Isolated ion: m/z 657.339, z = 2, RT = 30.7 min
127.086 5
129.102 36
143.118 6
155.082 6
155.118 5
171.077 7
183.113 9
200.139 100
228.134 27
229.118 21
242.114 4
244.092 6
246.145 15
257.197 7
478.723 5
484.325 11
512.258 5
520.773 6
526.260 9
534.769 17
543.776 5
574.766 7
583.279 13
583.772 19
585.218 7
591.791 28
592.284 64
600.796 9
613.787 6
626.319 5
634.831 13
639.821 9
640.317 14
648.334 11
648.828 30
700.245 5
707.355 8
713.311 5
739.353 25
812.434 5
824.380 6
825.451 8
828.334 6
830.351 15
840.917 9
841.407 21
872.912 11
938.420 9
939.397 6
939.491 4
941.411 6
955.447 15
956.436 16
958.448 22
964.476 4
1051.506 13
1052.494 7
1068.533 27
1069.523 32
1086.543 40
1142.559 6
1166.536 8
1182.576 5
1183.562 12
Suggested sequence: NIKKPEDNENL
Estimated confidence: 99%
Calculated monoisotopic mass: 1312.6623 Da | Intensity explained: 52% | Bond coverage: 7 of 10 | Species: Homo sapiens | Residues whose order the peaks leave open: N1-I2, P5-D7
Identified fragments: 200.139 [a2]; 228.134 [b2]; 229.118 [y2-NH3]; 244.092 [internal NE]; 246.145 [y2]; 257.197 [internal KK]; 484.325 [b4]; 526.260 [b9-NH3^2+]; 534.769 [b9^2+]; 543.776 [y9^2+]; 583.279 [b10-NH3^2+]; 585.218 [internal PEDNE]; 591.791 [b10^2+]; 648.334 [precursor-H2O^2+]; 648.828 [precursor-NH3^2+]; 825.451 [b7]; 830.351 [y7]; 939.491 [b8]; 958.448 [y8]; 1051.506 [b9-NH3]; 1068.533 [b9]; 1069.523 [y9-NH3]; 1086.543 [y9]; 1182.576 [b10]

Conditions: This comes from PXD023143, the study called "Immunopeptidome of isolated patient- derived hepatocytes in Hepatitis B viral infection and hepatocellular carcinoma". Source species: Homo sapiens. Experimental condition: extract: HLA-I bound peptides (immunoprecipitation). These peptides were analyzed without prior protease digestion. Instrument: Orbitrap Fusion Lumos; fragmentation: HCD.